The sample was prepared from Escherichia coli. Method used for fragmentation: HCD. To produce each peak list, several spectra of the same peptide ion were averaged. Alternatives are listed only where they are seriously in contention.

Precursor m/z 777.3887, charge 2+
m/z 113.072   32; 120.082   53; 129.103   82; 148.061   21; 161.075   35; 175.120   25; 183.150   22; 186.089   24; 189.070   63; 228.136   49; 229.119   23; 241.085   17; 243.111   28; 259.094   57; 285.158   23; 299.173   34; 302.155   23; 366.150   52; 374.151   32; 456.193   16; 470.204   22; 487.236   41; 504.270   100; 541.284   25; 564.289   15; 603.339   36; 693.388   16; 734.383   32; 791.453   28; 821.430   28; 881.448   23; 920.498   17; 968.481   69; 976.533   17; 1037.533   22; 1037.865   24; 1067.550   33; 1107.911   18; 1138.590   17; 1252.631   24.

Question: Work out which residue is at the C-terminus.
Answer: E (glutamate).

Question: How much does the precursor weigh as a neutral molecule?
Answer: Applying (m/z − 1.00728) × 2 yields 1552.763 Da.

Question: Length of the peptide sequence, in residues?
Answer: It contains 14 residues.

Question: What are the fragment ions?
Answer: y1 148.061; y4 504.270; y5 603.339; y6 734.383; y7 881.448; y8 968.481; y9 1067.550; y10 1138.590; y11 1252.631; b2 189.070; b3 302.155; b5 487.236; y2-H2O 259.094; b5-NH3 470.204; a2 161.075; int NA 186.089; int IN 228.136; int VE 229.119; int NAV 285.158; int INA 299.173; int SFM 366.150; Imm-F 120.082

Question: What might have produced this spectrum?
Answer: GMINAVSFMVKVEE
Certainty: very high, 99%

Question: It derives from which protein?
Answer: Large ribosomal subunit protein uL30 (rpmD, P0AG51), residues 46 to 59.

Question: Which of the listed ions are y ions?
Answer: y1, y4, y5, y6, y7, y8, y9, y10 and y11.

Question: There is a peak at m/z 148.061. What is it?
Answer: At m/z 148.061: y1, corresponding to the last residue (E), charge 1+.

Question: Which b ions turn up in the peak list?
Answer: b2, b3 and b5.